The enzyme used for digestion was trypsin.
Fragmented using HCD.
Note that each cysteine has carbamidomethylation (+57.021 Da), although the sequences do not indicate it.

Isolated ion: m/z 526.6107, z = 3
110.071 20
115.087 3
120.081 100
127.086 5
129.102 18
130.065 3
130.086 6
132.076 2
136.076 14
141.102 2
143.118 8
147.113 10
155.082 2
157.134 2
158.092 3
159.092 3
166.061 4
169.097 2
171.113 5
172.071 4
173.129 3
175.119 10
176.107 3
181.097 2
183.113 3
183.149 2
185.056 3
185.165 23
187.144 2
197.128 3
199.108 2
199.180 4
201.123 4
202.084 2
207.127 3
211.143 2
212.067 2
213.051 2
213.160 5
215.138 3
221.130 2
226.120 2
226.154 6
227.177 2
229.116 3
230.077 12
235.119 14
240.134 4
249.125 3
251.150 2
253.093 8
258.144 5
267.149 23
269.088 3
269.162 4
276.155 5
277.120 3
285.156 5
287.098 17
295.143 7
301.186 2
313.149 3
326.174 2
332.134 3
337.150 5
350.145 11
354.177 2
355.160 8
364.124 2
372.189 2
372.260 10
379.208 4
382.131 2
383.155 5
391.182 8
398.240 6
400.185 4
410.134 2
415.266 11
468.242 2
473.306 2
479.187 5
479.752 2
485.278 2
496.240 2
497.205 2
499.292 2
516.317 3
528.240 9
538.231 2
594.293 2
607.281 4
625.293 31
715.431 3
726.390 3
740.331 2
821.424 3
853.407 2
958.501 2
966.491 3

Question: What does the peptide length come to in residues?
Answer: 14 amino acid residues.

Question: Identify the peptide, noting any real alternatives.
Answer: VLDNGLLIDPHDEK
P(correct): 0.99
Close rivals: none found

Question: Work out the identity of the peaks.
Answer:
ion	m/z
immonium H	110.071
y1-H2O	129.102
y1-NH3	130.086
y1	147.113
a2	185.165
b2	213.160
y2-H2O	258.144
y2	276.155
internal-NGL	285.156
internal-DNG	287.098
y5++	313.149
internal-DPH	350.145
y3	391.182
internal-NGLL	398.240
internal-LDNG	400.185
internal-PHDE	479.187
y4	528.240
y5-H2O	607.281
y5	625.293
y7	853.407
y8	966.491